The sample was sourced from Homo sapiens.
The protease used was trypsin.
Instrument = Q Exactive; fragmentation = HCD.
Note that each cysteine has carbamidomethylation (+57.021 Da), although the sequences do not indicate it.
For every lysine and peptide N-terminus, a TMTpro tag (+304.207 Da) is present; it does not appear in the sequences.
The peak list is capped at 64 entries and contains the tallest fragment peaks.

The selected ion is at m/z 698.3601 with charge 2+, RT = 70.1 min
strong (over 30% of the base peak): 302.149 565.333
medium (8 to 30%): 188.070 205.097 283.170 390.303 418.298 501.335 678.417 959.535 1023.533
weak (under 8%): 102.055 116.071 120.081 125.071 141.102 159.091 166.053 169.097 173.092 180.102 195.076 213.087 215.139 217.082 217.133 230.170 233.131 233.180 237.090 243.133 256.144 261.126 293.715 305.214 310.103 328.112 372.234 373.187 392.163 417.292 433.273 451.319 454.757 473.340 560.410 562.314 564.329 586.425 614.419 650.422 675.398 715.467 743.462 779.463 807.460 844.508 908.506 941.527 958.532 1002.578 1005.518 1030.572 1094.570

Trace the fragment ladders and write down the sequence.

The 2+ precursor at m/z 698.3601 corresponds to a neutral mass of 1394.706 Da.

Reading the y ions from the C-terminus, with water plus a proton (19.018) as the start:
y1 205.097: +186.079 = W
y2 302.149: +97.052 = P
y3 373.187: +71.038 = A
Mass difference, last y ion to MH+: 1022.53 = a gap (residues unknown)

Start at 1.007 (a proton) and follow the b series from the N-terminus:
b1 418.298: +417.291 = L/I with the terminal +304.21
b2 565.333: +147.035 = M(+15.99)
b3 678.417: +113.084 = L/I
b4 807.460: +129.043 = E
b5 908.506: +101.046 = T
b6 1023.533: +115.027 = D
b7 1094.570: +71.037 = A
The last b ion falls 283.13 short of MH+ minus water, which corresponds to a gap that could be P + W

Peptide matched to the spectrum: LM[Oxidation]IETDAPW, computed mass 1394.708 Da. The steps do not tell L from I, so the letters chosen there are not shown by the ladders.

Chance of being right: 99%
Peak labels: 102.055: immonium E; 141.102: internal AP-CO; 159.091: immonium W; 169.097: internal AP; 205.097: y1; 215.139: internal IE-CO; 217.082: internal TD; 233.131: internal M[Oxidation]I-CO; 243.133: internal IE; 261.126: internal M[Oxidation]I; 302.149: y2; 305.214: intact tag; 373.187: y3; 390.303: a1; 418.298: b1; 501.335: b2-CH4SO; 565.333: b2; 614.419: b3-CH4SO; 650.422: a3; 678.417: b3; 743.462: b4-CH4SO; 779.463: a4; 807.460: b4; 844.508: b5-CH4SO; 908.506: b5; 959.535: b6-CH4SO; 1005.518: b6-H2O; 1023.533: b6; 1030.572: b7-CH4SO; 1094.570: b7